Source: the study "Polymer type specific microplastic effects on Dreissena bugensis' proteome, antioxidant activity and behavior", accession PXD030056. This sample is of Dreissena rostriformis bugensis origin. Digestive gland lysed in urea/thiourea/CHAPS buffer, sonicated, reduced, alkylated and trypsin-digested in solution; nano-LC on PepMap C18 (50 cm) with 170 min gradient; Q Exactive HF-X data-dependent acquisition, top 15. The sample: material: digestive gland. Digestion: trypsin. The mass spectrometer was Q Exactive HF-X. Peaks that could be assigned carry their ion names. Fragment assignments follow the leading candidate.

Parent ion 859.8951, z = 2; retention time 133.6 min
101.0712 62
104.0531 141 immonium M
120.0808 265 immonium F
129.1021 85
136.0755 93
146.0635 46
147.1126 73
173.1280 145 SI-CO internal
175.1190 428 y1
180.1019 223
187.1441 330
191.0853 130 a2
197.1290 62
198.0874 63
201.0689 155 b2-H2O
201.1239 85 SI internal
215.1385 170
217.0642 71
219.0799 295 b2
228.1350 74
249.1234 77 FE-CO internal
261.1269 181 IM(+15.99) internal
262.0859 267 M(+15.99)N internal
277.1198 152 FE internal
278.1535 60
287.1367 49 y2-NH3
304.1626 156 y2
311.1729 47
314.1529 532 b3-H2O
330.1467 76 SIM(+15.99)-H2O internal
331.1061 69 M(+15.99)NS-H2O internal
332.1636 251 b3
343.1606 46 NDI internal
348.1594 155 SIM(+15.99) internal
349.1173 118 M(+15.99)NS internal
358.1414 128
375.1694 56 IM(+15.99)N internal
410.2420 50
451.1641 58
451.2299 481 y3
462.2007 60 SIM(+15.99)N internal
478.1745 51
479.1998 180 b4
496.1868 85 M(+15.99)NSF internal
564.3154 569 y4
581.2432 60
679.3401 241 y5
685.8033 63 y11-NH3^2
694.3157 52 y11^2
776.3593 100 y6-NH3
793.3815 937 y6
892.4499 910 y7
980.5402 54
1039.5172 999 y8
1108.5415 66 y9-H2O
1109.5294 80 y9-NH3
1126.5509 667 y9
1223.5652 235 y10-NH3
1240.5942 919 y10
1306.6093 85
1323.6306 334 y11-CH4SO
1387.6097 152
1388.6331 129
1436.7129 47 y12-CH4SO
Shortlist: {"MSIM(+15.99)NSFVNDIFER": "near certain"}
Modified residues: oxidation on M4; Formula: C74H115N19O24S2; Explained intensity: 83%; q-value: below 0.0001; Precursor neutral mass: 1717.776 Da; Stretches of unproven order: M1-S2